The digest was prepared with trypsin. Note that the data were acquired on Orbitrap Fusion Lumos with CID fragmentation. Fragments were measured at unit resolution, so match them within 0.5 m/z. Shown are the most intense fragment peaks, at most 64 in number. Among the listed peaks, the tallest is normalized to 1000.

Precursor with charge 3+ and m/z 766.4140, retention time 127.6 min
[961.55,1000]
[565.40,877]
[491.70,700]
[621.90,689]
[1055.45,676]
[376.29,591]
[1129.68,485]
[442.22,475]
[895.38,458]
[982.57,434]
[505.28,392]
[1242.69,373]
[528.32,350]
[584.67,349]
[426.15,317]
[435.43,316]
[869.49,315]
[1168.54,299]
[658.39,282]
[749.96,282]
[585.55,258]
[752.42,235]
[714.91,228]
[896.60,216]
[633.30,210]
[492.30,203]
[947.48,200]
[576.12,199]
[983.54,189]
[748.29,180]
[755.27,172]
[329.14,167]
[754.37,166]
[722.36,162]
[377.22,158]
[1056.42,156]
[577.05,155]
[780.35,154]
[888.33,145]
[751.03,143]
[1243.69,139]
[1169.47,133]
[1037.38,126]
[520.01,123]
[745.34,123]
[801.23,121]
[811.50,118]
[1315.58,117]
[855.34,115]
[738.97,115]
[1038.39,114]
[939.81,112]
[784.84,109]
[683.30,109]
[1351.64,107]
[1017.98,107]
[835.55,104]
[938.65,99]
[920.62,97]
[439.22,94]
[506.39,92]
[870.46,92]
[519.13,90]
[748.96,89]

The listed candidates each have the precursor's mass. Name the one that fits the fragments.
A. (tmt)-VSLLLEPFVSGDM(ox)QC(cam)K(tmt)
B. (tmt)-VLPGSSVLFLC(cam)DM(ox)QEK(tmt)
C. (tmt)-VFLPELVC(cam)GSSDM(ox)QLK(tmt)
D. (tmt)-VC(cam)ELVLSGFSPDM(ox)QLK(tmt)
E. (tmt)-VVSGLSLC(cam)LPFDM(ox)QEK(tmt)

B, peptide (tmt)-VLPGSSVLFLC(cam)DM(ox)QEK(tmt).

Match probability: 0.99
Peak identities:
b15^2: 961.55
b9^2: 565.40
b8^2: 491.70
b10^2: 621.90
y6: 1055.45
y1: 376.29
b9: 1129.68
b2: 442.22
y5: 895.38
b8: 982.57
y2: 505.28
b10: 1242.69
y6^2: 528.32
y7^2: 584.67
b7^2: 435.43
b7: 869.49
y7: 1168.54
y8^2: 658.39
b6-H2O: 752.42
y9^2: 714.91
y3: 633.30
b8 iso1: 983.54
b1: 329.14
y1 iso1: 377.22
y6 iso1: 1056.42
y4: 780.35
b10 iso1: 1243.69
y7 iso1: 1169.47
y6-H2O: 1037.38
y8: 1315.58
b5: 683.30
y2 iso1: 506.39
b7 iso1: 870.46